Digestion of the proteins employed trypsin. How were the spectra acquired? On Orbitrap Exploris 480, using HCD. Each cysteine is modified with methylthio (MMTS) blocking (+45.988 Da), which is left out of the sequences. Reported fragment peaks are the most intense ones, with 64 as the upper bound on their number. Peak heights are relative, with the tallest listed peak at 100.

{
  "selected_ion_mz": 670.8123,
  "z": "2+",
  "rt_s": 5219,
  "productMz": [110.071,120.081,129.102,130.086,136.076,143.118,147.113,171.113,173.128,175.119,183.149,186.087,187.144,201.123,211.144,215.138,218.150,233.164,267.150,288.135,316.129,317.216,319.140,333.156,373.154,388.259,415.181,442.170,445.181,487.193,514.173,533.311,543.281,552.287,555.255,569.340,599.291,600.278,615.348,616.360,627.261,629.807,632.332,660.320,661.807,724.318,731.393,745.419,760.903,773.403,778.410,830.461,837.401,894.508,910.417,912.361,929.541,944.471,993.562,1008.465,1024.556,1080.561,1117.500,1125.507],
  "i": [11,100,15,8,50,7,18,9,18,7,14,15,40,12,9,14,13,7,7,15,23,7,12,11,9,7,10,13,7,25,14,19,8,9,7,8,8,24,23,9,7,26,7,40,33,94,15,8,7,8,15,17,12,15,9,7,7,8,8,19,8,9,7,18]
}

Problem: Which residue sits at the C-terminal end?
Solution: Lysine [K].

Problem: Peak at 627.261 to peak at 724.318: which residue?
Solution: The separation is 97.057, consistent with proline (P) at residue mass 97.053.

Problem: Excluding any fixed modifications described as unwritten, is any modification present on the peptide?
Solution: Yes, this peptide has oxidation on M10.

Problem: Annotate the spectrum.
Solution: imm. F (120.081) | y6+ (724.318) | y6-CH4SO+ (660.320) | p-H2O++ (661.807) | b5-NH3+ (487.193) | b6-NH3+ (600.278) | b3-NH3+ (316.129) | y9+ (1008.465) | y1+ (147.113) | b2+ (186.087) | y1-H2O+ (129.102) | LP-CO internal (183.149) | y2+ (218.150) | y2-NH3+ (201.123) | FGN internal (319.140) | y7+ (837.401) | b3+ (333.156) | LP internal (211.144) | b4-NH3+ (373.154) | y9-CH4SO+ (944.471) | b6-H2O+ (599.291) | y1-NH3+ (130.086) | y7-CH4SO+ (773.403) | y5+ (627.261)

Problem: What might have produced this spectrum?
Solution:
  QGFGNLPICM(+15.99)AK: very high, 99%